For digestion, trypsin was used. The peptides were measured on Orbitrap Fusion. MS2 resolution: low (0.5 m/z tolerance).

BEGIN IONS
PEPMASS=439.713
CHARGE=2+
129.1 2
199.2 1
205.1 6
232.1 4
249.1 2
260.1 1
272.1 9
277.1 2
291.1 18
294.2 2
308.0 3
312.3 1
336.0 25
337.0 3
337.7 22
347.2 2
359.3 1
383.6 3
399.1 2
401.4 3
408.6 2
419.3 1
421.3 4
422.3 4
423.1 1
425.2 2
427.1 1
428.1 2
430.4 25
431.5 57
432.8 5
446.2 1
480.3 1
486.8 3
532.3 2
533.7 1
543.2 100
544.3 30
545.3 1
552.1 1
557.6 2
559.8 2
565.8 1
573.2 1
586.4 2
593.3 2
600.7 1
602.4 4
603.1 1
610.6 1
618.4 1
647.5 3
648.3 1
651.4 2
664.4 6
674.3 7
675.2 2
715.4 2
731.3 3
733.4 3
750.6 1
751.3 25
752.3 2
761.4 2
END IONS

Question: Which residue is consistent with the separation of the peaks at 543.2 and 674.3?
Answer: A residue mass of 131.0, that of methionine (M), matches the observed gap of 131.1.

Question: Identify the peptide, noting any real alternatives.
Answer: FGMPVDGR (firm)

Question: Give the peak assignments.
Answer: 232.1: y2 +GR, 347.2: y3 +D, 543.2: y5 +PV, 272.1: y5 2+, 674.3: y6 +M, 337.7: y6 2+, 731.3: y7 +G, 205.1: b2 +FG, 336.0: b3 +M, 308.0: a3, 430.4: precursor-H2O 2+, 431.5: precursor-NH3 2+, 544.3: y5 13C, 675.2: y6 13C

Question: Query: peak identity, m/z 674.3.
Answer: What appears at m/z 674.3 is y6, namely the last 6 residues (MPVDGR), charge 1+.

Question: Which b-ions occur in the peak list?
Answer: b2 and b3.

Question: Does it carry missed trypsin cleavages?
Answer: No, none.

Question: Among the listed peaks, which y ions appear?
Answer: y2, y3, y5, y6 and y7.